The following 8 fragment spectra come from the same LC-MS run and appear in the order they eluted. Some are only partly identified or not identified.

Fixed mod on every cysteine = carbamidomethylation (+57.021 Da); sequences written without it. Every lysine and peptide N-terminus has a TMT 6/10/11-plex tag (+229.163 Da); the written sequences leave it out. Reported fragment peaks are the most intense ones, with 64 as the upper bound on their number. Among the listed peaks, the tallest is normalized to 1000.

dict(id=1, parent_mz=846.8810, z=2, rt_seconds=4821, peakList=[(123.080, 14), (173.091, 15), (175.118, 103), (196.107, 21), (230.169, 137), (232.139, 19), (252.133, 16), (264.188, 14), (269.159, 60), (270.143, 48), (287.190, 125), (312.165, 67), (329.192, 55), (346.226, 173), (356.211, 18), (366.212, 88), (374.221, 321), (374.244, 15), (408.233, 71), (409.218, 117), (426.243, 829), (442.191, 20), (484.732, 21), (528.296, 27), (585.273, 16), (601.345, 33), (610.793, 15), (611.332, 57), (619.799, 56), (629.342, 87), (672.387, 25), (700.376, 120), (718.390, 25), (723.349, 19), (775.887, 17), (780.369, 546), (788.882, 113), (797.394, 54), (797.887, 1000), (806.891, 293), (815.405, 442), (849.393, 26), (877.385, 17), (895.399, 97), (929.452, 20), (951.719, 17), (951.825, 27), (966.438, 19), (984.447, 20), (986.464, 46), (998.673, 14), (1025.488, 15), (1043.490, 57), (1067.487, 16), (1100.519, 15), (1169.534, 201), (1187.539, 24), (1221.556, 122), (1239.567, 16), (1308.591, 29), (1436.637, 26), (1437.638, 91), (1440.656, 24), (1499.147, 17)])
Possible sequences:
1. GSPGTAN[+0.9840]GGGGGS[+79.9663]PPGR [probable]
PTMs: deamidation on N7 and phosphorylation on S13 | Protein match: Flagellar associated protein (CHLRE_09g387689v5, A0A2K3DDV4)
Identified fragments:
y1: 175.118
y2: 232.139
y3: 329.192
y4: 426.243
b1: 287.190
b2: 374.221
b4: 528.296
b5: 629.342
b6: 700.376
b7: 815.405
b9: 929.452
b10: 986.464
b11: 1043.490
b12: 1100.519
y3-NH3: 312.165
y4-H2O: 408.233
y4-NH3: 409.218
y9-H3PO4: 723.349
y10-H3PO4: 780.369
y11-H3PO4: 895.399
y12-H3PO4: 966.438
y13-H3PO4: 1067.487
y15-H3PO4: 1221.556
y16-H3PO4: 1308.591
b2-H2O: 356.211
b5-H2O: 611.332
b7-H2O: 797.394
b11-H2O: 1025.488
b13-H3PO4: 1169.534
a2: 346.226
a5: 601.345
a6: 672.387
precursor-H3PO4++: 797.887
internal TA: 173.091
internal PPG: 252.133
internal PGTAN[+0.9840]: 442.191
tag ion: 230.169

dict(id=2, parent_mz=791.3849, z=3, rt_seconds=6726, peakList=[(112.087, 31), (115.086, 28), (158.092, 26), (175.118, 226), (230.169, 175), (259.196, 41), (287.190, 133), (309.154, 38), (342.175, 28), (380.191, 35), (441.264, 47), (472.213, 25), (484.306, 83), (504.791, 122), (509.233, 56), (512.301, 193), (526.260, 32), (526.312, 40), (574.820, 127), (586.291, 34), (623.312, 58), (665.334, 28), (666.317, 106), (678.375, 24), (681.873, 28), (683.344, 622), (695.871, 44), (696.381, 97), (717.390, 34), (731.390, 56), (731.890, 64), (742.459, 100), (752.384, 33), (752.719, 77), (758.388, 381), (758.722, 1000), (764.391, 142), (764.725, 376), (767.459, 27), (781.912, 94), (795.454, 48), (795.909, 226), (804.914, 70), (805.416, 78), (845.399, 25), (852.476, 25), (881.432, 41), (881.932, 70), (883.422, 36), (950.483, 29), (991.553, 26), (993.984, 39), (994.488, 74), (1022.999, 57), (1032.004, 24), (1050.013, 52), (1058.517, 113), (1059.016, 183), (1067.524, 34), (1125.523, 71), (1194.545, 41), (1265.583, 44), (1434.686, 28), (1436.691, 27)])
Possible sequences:
1. GPGAPSVGRAS[+79.9663]GGGAAEPPNAER with an M+1 precursor [confident]
PTMs: phosphorylation on S11 | Protein match: Uncharacterized protein (CHLRE_06g310400v5, A0A2K3DRS7)
Identified fragments:
y1: 175.118
y5: 586.291
y6: 683.344
y6++: 342.175
y8: 883.422
y12: 1125.523
b1: 287.190
b3: 441.264
b4: 512.301
b6: 696.381
b7: 795.454
b8: 852.476
b9++: 504.791
y1-NH3: 158.092
y4-NH3: 472.213
y6-H2O: 665.334
y6-NH3: 666.317
y13-H3PO4: 1194.545
y14-H3PO4: 1265.583
y19-H3PO4++: 881.432
y22-H3PO4++: 993.984
b6-H2O: 678.375
b9-NH3: 991.553
b11-H3PO4++: 574.820
b15-H3PO4++: 695.871
b16-H3PO4++: 731.390
b17-H3PO4++: 795.909
b22-H3PO4++: 1050.013
a1: 259.196
a4: 484.306
a7: 767.459
precursor-H3PO4+++: 758.388
internal PPN: 309.154
internal PPNA: 380.191
internal PPNAE: 509.233
immonium R-NH3: 112.087
tag ion: 230.169
b16-H3PO4++ M+1: 731.890
precursor-H3PO4+++ M+1: 758.722
y19-H3PO4++ M+1: 881.932
y22-H3PO4++ M+1: 994.488

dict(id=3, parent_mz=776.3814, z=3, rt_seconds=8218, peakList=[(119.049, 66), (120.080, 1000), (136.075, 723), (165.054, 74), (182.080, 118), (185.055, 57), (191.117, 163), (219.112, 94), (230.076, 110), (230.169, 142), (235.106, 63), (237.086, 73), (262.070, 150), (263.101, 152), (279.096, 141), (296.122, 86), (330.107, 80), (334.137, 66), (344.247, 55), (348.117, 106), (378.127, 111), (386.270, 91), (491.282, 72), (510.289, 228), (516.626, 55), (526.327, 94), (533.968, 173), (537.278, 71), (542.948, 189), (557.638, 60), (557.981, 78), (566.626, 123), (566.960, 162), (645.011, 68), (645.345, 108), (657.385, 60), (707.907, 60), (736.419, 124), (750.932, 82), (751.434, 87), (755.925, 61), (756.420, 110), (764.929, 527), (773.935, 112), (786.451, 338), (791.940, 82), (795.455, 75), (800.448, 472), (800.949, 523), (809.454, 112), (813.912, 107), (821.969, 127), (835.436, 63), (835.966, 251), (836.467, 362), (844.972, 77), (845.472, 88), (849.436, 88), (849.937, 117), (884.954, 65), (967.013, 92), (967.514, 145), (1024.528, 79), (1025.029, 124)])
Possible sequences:
1. RAS[+79.9663]KAAGGSSTGGAAFDNY with an M+1 precursor [unlikely]
2. RASKAAGGSS[+79.9663]TGGAAFDNY with an M+1 precursor [unlikely]
3. RASKAAGGS[+79.9663]STGGAAFDNY with an M+1 precursor [unlikely]
Too few site-determining ions to place the modification firmly.
Protein match: Phototropin (PHOT, Q8LPD9)
Identified fragments, taking the likeliest candidate:
y1: 182.080
y2: 296.122
b1: 386.270
b4++: 491.282
b13++: 813.912
b14++: 849.436
b15++: 884.954
y2-NH3: 279.096
b3-H3PO4: 526.327
b10-H3PO4++: 657.385
b11-H3PO4++: 707.907
b12-H3PO4++: 736.419
b13-H3PO4++: 764.929
b14-H3PO4++: 800.448
b15-H3PO4++: 835.966
b17-H3PO4++: 967.013
internal AF-CO: 191.117
internal AF: 219.112
internal DN: 230.076
internal FD-CO: 235.106
internal FD: 263.101
internal AFD: 334.137
immonium F: 120.080
immonium Y: 136.075
tag ion: 230.169
b14-H3PO4++ M+1: 800.949
b15-H3PO4++ M+1: 836.467
b14++ M+1: 849.937
b17-H3PO4++ M+1: 967.514

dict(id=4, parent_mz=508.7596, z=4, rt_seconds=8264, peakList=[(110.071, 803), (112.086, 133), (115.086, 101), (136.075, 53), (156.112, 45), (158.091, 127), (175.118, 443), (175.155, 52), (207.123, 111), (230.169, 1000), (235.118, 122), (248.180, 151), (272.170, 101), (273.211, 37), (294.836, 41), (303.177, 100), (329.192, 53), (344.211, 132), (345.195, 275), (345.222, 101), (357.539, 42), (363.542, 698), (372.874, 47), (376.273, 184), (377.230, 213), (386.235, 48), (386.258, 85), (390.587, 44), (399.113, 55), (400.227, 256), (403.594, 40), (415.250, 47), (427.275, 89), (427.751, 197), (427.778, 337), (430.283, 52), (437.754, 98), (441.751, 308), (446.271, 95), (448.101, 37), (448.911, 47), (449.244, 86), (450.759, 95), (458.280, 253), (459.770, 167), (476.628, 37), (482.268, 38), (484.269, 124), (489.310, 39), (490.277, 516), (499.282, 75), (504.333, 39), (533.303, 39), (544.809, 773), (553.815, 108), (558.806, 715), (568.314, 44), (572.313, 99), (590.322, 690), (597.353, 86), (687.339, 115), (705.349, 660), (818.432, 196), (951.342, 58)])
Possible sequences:
1. NAS[+79.9663]IREPHLNGSTGLR with an M+1 precursor [probable]
PTMs: phosphorylation on S3 | Protein match: Uncharacterized protein (CHLRE_01g019900v5, A0A2K3E5Z8)
Identified fragments:
y1: 175.118
y3: 345.222
y4: 446.271
y5: 533.303
y6: 590.322
b1: 344.211
b2: 415.250
y1-NH3: 158.091
y6-H2O: 572.313
y7-NH3: 687.339
y8-H2O++: 400.227
b3-H3PO4: 484.269
b4-H3PO4: 597.353
b5-H3PO4++: 377.230
b6-H3PO4++: 441.751
b7-H3PO4++: 490.277
b8-H3PO4++: 558.806
internal PH-CO: 207.123
internal PH: 235.118
immonium H: 110.071
immonium R-NH3: 112.086
tag ion: 230.169

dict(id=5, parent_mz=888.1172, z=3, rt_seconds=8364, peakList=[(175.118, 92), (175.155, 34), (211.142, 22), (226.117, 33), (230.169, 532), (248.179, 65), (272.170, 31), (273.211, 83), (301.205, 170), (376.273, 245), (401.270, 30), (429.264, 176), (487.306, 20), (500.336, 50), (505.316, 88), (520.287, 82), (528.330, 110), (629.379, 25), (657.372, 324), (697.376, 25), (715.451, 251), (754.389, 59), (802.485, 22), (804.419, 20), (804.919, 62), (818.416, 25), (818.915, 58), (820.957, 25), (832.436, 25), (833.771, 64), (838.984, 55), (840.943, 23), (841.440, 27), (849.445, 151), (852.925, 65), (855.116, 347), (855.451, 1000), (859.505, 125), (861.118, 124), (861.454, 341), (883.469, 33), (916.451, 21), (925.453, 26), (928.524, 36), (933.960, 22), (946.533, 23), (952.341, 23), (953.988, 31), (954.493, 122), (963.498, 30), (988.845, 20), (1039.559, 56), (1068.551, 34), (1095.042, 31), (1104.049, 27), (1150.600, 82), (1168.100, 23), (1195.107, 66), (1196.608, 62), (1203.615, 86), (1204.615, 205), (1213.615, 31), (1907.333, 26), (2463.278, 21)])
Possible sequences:
1. AQVEPERQPQNES[+79.9663]GSPLEK with an M+1 precursor [confident]
PTMs: phosphorylation on S13 | Protein match: Nephrocystin 3-like N-terminal domain-containing protein (CHLRE_12g512750v5, A0A2K3D2H6)
Identified fragments:
y1: 376.273
y2: 505.316
y4: 715.451
y5: 802.485
y6: 859.505
b1: 301.205
b2: 429.264
b3: 528.330
b4: 657.372
b6: 883.469
b7: 1039.559
b7++: 520.287
b12++: 818.416
y2-H2O: 487.306
y7-H3PO4: 928.524
y13-H3PO4++: 840.943
y15-H3PO4++: 953.988
b8-NH3: 1150.600
b13-H3PO4++: 852.925
a1: 273.211
a2: 401.270
a3: 500.336
a4: 629.379
precursor-H3PO4+++: 855.116
tag ion: 230.169
b12++ M+1: 818.915
y13-H3PO4++ M+1: 841.440
precursor-H3PO4+++ M+1: 855.451
y15-H3PO4++ M+1: 954.493

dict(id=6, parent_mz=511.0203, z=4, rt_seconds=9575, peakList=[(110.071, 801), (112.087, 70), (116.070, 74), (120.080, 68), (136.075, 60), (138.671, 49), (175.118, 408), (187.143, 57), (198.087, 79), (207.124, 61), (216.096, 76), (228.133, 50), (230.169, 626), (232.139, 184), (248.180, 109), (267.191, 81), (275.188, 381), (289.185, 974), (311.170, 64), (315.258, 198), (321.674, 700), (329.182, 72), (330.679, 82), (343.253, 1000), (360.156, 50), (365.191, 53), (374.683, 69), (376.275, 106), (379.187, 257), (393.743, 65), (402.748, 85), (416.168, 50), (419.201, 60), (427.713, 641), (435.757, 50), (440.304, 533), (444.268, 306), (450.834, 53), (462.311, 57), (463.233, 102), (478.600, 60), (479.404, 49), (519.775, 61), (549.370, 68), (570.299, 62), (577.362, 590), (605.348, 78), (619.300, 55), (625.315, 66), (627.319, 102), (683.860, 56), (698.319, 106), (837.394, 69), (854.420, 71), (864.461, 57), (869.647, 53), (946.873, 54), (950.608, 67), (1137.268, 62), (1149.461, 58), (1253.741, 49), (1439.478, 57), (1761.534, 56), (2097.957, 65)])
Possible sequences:
1. LPHLNT[+79.9663]LAPN[+0.9840]GGARSGR [likely]
Identified fragments:
y1: 175.118
y2: 232.139
y7++: 330.679
b1: 343.253
b2: 440.304
b3: 577.362
b3++: 289.185
b5++: 402.748
y7-H2O++: 321.674
y8-H2O++: 379.187
y9-H2O: 854.420
y9-H2O++: 427.713
y10-H2O++: 463.233
y11-H2O++: 519.775
y12-H3PO4++: 570.299
y13-H3PO4++: 627.319
y14-H3PO4++: 683.860
b5-H2O++: 393.743
b6-H3PO4++: 444.268
a1: 315.258
a3: 549.370
internal LN: 228.133
internal HLN: 365.191
immonium H: 110.071
immonium R-NH3: 112.087
tag ion: 230.169

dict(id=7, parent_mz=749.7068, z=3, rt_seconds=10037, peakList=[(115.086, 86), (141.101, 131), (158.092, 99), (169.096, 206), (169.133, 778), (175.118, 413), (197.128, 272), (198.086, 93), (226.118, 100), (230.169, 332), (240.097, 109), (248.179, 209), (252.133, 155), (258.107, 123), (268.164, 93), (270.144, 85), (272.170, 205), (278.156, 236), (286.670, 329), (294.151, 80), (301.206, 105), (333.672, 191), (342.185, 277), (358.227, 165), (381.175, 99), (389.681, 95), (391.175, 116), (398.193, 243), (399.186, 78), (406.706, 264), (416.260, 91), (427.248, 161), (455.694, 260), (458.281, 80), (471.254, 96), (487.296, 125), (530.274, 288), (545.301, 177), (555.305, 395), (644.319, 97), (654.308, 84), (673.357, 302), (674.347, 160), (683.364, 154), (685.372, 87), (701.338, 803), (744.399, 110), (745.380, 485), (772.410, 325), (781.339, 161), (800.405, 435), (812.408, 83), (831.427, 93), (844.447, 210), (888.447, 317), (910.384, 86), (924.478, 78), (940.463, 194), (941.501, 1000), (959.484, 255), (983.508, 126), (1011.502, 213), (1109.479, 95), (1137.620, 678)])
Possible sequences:
1. AGS[+79.9663]QQEAGAPVPVAEEQLR with an M+1 precursor [confident]
PTMs: phosphorylation on S3 | Protein match: EF-1-gamma C-terminal domain-containing protein (CHLRE_16g690991v5, A0A2K3CW94)
Identified fragments:
y1: 175.118
y3: 416.260
y4: 545.301
y5: 674.347
y6: 745.380
y7: 844.447
y8: 941.501
y8++: 471.254
y10: 1137.620
b1: 301.206
b2: 358.227
b5: 781.339
b6: 910.384
b9: 1109.479
y1-NH3: 158.092
y8-NH3: 924.478
b3-H3PO4: 427.248
b4-H3PO4: 555.305
b5-H3PO4: 683.364
b6-H3PO4: 812.408
b8-H3PO4: 940.463
b9-H3PO4: 1011.502
internal GAP: 226.118
internal EAG-H2O: 240.097
internal EAG: 258.107
internal APV: 268.164
internal PVAEEQ: 654.308
tag ion: 230.169

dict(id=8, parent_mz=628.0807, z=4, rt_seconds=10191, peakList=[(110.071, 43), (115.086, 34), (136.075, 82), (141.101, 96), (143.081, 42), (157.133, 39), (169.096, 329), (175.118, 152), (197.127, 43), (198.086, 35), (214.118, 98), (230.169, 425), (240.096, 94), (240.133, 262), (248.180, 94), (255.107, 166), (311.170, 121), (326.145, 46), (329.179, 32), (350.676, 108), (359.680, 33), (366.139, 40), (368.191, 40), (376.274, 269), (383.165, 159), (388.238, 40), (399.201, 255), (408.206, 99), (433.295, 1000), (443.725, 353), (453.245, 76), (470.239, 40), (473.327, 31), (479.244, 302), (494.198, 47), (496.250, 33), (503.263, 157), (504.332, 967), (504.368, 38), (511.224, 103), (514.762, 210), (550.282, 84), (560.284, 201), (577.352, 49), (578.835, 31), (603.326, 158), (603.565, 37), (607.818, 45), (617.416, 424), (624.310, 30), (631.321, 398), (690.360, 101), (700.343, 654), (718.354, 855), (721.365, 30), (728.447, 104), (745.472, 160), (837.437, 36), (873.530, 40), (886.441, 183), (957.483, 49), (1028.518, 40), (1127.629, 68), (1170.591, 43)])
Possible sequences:
1. SADGASPAAAAAIGS[+79.9663]QQQLAGK with an M+1 precursor [confident]
PTMs: phosphorylation on S15 | Protein match: Ion transport domain-containing protein (CHLRE_03g175050v5, A0A2K3DXC0)
Identified fragments:
y1: 376.274
y2: 433.295
y3: 504.332
y4: 617.416
y5: 745.472
y6: 873.530
b2: 388.238
b3: 503.263
b4: 560.284
b5: 631.321
b6: 718.354
b8: 886.441
b9: 957.483
b10: 1028.518
b12: 1170.591
y5-NH3: 728.447
y9-H3PO4: 1127.629
b6-H2O: 700.343
a6: 690.360
precursor-H3PO4++++: 603.326
internal AA-CO: 115.086
internal PA-CO: 141.101
internal AA: 143.081
internal PA: 169.096
internal AAA: 214.118
internal PAA: 240.133
internal PAAA: 311.170
internal PAAAAA: 453.245
tag ion: 230.169

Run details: Sample: Chlamydomonas reinhardtii. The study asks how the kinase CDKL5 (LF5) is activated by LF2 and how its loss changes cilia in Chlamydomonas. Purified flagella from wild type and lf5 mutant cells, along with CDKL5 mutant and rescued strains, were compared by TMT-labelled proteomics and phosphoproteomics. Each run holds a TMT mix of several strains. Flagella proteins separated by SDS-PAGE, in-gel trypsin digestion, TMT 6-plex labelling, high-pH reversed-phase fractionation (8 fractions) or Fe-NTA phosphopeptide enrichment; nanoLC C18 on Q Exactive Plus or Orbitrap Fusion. Sample details: method: TMT 6-plex, Q Exactive Plus. Proteins were digested with trypsin. The data were collected using HCD fragmentation.